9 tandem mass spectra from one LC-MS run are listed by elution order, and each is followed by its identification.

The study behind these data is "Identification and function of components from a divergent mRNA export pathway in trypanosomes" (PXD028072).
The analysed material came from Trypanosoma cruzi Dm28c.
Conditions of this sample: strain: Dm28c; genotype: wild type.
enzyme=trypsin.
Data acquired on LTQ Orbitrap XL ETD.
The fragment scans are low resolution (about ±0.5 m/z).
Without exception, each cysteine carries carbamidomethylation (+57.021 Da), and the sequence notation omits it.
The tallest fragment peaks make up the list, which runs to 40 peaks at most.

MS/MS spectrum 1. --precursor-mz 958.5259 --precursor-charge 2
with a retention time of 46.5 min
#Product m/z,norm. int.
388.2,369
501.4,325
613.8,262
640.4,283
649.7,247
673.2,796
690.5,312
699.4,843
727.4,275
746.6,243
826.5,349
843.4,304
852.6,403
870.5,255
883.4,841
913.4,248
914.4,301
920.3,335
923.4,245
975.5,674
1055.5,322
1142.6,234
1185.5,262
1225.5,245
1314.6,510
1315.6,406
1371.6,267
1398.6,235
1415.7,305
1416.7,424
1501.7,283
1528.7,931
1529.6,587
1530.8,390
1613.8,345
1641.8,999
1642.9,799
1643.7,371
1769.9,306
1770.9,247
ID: VLSVGDRVDNSTATLLQK
Confidence in the match: 0.99
Other possibilities: nothing close
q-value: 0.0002 | Neutral mass: 1915.037 Da
Labelled peaks:
mz,ion
388.2,y3
501.4,y4
613.8,b12-NH3++ or b12-H2O++
673.2,y12++ or y6
727.4,b7
826.5,b8
843.4,y8-H2O or y16-H2O++
852.6,y16++
913.4,a9
923.4,b9-H2O
975.5,y9
1055.5,b10
1142.6,b11
1225.5,b12-H2O
1314.6,b13
1315.6,b13 iso1
1398.6,b14-NH3
1415.7,b14
1528.7,b15
1529.6,b15 iso1
1641.8,b16
1642.9,b16 iso1
1769.9,b17
1770.9,b17 iso1

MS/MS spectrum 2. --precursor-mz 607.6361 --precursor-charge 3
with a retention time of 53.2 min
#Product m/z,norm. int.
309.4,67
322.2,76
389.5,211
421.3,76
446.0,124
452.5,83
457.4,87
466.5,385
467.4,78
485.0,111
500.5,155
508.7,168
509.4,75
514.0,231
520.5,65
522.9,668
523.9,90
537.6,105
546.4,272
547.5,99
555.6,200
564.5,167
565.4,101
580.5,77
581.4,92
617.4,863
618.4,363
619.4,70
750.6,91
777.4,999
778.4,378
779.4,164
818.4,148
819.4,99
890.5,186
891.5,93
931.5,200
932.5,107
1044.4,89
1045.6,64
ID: GHYMSGGQLLCPVVFR
Confidence in the match: 0.90
Other possibilities: nothing close
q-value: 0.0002 | Neutral mass: 1819.886 Da
Labelled peaks:
mz,ion
309.4,y5++
322.2,y2
389.5,y6++
421.3,y3
446.0,y7++
457.4,b9-H2O++
466.5,b9++
514.0,b10-H2O++
520.5,y4
522.9,b10++
617.4,y5
618.4,y5 iso1
750.6,b14++
777.4,y6
778.4,y6 iso1
818.4,b8
819.4,b8 iso1
890.5,y7
891.5,y7 iso1
931.5,b9
932.5,b9 iso1
1044.4,b10
1045.6,b10 iso1

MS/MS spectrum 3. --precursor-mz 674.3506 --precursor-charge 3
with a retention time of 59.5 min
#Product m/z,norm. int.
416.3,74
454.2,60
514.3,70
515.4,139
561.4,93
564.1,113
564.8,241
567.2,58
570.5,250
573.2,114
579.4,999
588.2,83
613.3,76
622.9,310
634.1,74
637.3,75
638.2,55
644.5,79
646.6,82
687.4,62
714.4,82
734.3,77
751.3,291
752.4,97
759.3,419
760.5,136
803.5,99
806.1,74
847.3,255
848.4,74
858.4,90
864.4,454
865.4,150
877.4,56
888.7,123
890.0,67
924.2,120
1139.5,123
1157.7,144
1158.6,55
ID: NLM[Oxidation]VNYIPTTVDEVQLR
Confidence in the match: 0.99
Other possibilities: nothing close
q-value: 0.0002 | Neutral mass: 2020.030 Da
Labelled peaks:
mz,ion
416.3,y3
515.4,y4
570.5,y10-H2O++
573.2,b10-H2O++
579.4,y10++
588.2,b5
622.9,b11-H2O++
644.5,y5
734.3,b6-NH3
751.3,b6
752.4,b6 iso1
759.3,y6
760.5,y6 iso1
803.5,b14++
847.3,b7-NH3
848.4,b7-NH3 iso1
858.4,y7
864.4,b7
865.4,b7 iso1
924.2,b16++
1157.7,y10
1158.6,y10 iso1

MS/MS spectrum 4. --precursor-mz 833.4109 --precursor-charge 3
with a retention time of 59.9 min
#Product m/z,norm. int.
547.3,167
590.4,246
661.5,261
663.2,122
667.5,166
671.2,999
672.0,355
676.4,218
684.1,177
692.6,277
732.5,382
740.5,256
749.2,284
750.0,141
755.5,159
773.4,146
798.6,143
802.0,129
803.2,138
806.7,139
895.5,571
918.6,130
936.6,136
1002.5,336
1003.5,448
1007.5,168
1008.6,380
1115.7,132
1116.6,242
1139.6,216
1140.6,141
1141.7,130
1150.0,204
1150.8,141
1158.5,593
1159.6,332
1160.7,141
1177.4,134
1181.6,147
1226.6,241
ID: SLGNLREDEGSPQLYYEWITK
Confidence in the match: 0.90
Other possibilities: nothing close
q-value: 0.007 | Neutral mass: 2497.211 Da
Labelled peaks:
mz,ion
547.3,y4
671.2,y10++
676.4,y5
692.6,b13++
749.2,b14++
1002.5,y7
1007.5,y16++
1115.7,y8
1150.0,y19++
1158.5,b11
1159.6,b11 iso1
1226.6,y9-NH3

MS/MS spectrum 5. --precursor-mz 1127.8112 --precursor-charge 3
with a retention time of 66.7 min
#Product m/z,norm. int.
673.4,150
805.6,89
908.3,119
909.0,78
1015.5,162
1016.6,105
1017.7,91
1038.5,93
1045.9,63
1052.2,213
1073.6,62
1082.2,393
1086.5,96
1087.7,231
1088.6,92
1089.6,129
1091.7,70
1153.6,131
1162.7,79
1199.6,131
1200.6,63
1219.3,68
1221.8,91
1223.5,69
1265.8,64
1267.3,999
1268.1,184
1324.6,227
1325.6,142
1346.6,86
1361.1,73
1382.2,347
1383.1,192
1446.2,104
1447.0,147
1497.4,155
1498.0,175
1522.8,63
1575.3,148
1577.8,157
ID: DICTEDDPLCSNFGFEDYDLSRPTPMMR
Confidence in the match: 0.90
Other possibilities: nothing close
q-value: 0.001 | Neutral mass: 3380.412 Da
Labelled peaks:
mz,ion
908.3,y15++
1038.5,y17++
1082.2,y18++
1089.6,y27+++ or b18++
1267.3,y21++
1324.6,y22++
1382.2,y23++
1447.0,y24++
1497.4,y25++

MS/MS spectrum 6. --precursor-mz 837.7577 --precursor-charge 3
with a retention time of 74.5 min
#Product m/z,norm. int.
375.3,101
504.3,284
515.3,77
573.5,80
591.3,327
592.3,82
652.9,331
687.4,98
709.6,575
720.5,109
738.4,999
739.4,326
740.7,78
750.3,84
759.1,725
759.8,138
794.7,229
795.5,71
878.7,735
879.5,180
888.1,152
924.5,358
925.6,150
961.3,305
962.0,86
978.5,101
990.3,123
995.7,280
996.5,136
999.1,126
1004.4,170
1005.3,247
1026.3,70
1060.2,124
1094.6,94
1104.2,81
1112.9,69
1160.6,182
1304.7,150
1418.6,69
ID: TNDLAGDGTTTSAVLVASVFSESLR
Confidence in the match: 0.90
Other possibilities: nothing close
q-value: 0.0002 | Neutral mass: 2510.251 Da
Labelled peaks:
mz,ion
375.3,y3
504.3,y4
515.3,b5
573.5,y5-H2O
591.3,y5
592.3,y5 iso1
652.9,b14++
687.4,b7
709.6,b15++
738.4,y6
739.4,y6 iso1
759.1,b16++
794.7,b17++
878.7,b19-H2O++
924.5,y8
925.6,y8 iso1
961.3,b20++
978.5,y9-NH3
995.7,y9 or b21-H2O++
999.1,y20++
1004.4,b21++
1026.3,y21-NH3++
1060.2,b22-H2O++
1094.6,y10
1112.9,b23++
1304.7,b14

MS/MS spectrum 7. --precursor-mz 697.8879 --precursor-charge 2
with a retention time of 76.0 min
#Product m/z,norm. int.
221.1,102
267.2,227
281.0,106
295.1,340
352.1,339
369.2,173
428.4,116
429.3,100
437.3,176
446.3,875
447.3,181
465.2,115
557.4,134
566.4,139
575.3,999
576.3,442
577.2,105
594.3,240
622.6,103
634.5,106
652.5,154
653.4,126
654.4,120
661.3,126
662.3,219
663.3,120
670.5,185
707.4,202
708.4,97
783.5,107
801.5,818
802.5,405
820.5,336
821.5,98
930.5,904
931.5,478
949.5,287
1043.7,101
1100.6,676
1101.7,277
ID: FFGLELIEGTLR
Confidence in the match: 0.99
Other possibilities: nothing close
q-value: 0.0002 | Neutral mass: 1393.761 Da
Labelled peaks:
mz,ion
267.2,a2
295.1,b2
352.1,b3
437.3,a4
446.3,y4
465.2,b4
566.4,a5
575.3,y5
576.3,y5 iso1
594.3,b5
670.5,y6-H2O
707.4,b6
708.4,b6 iso1
783.5,y7-H2O
801.5,y7
802.5,y7 iso1
820.5,b7
821.5,b7 iso1
930.5,y8
931.5,y8 iso1
949.5,b8
1043.7,y9
1100.6,y10
1101.7,y10 iso1

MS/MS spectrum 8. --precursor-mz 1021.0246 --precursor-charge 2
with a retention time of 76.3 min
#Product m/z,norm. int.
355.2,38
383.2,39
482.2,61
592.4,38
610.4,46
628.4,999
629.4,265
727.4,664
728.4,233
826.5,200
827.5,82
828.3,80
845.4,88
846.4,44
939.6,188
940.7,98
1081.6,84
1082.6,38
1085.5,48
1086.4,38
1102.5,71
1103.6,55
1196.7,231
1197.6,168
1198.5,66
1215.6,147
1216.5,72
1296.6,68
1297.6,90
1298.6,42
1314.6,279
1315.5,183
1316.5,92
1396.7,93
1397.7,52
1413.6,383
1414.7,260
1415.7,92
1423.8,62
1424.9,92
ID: DGMWQNIDAALVVPGDLVK
Confidence in the match: 0.90
Other possibilities: nothing close
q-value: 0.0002 | Neutral mass: 2040.035 Da
Labelled peaks:
mz,ion
610.4,y6-H2O
628.4,y6
629.4,y6 iso1
727.4,y7
728.4,y7 iso1
826.5,y8
827.5,y8 iso1
845.4,b7
846.4,b7 iso1
939.6,y9
940.7,y9 iso1
1081.6,y11
1082.6,y11 iso1
1085.5,b10-NH3
1086.4,b10-NH3 iso1
1102.5,b10
1103.6,b10 iso1
1196.7,y12
1197.6,y12 iso1
1215.6,b11
1216.5,b11 iso1
1296.6,b12-H2O
1297.6,b12-NH3
1298.6,b12-NH3 iso1
1314.6,b12
1315.5,b12 iso1
1396.7,b13-NH3
1397.7,b13-NH3 iso1
1413.6,b13
1414.7,b13 iso1
1423.8,y14

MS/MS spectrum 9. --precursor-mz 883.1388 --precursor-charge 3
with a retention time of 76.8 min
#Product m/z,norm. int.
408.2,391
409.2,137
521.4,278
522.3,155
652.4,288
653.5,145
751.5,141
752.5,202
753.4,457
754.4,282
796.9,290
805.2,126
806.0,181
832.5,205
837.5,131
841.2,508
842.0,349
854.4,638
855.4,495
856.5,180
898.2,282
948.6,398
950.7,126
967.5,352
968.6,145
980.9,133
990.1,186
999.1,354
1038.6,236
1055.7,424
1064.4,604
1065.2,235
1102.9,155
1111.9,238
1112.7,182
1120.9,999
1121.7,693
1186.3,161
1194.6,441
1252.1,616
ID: TGRPLLIIADDVESEALTTMIFNK
Confidence in the match: 0.90
Other possibilities: nothing close
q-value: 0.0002 | Neutral mass: 2646.395 Da
Labelled peaks:
mz,ion
408.2,y3
409.2,y3 iso1
521.4,y4
652.4,y5
653.5,y5 iso1
751.5,b7
753.4,y6
754.4,y6 iso1
805.2,b15++
837.5,y7-NH3
841.2,b16++
854.4,y7
967.5,y8
968.6,y8 iso1
1038.6,y9
1064.4,b20++
1120.9,b21++
1194.6,b22++